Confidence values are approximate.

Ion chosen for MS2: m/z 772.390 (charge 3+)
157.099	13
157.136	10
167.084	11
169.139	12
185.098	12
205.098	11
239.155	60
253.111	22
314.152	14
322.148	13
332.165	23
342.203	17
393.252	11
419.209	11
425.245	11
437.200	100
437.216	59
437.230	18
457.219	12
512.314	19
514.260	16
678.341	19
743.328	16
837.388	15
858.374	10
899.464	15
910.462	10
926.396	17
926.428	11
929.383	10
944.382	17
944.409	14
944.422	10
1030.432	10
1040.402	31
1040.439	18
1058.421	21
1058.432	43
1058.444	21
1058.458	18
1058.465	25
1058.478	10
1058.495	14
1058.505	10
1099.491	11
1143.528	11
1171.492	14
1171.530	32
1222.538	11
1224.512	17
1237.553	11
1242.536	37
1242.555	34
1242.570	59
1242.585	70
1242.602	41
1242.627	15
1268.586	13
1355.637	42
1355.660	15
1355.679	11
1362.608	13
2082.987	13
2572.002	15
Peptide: EADIREDDNIAIIDVPVPSFS (0.90)
Modified residues: none
Intensity explained: 35%
Cleavages seen: 7 of 20
Organism: Homo sapiens
Order not fixed by the main ion series: E1-D8, I13-V17, P18-S19, F20-S21
Assignments: {"253.111": "y2", "437.200": "y4", "944.409": "b8", "1058.444": "b9", "1171.530": "b10", "1242.555": "b11", "1355.637": "b12", "678.341": "b12++", "322.148": "y3-H2O", "419.209": "y4-H2O", "926.396": "b8-H2O", "1040.439": "b9-H2O", "1224.512": "b11-H2O", "1030.432": "a9", "1143.528": "a10", "314.152": "internal PSF-H2O", "332.165": "internal PSF", "342.203": "internal IID", "393.252": "internal VPVP", "425.245": "internal IDVP", "514.260": "internal DIRE"}

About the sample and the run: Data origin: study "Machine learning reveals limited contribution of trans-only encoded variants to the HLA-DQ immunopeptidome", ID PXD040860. Source organism: Homo sapiens. Conditions of this sample: run type: fraction series; strain: IHW09063; material: HLA-homozygous B lymphoblastoid cells; medium: RPMI with 15% fetal bovine serum and sodium pyruvate; extract: HLA-DQ-bound peptides (SPVL3 antibody affinity eluate); fraction: RP-HPLC fraction 25. Enzyme: none (no digestion step). MS used: TripleTOF 5600.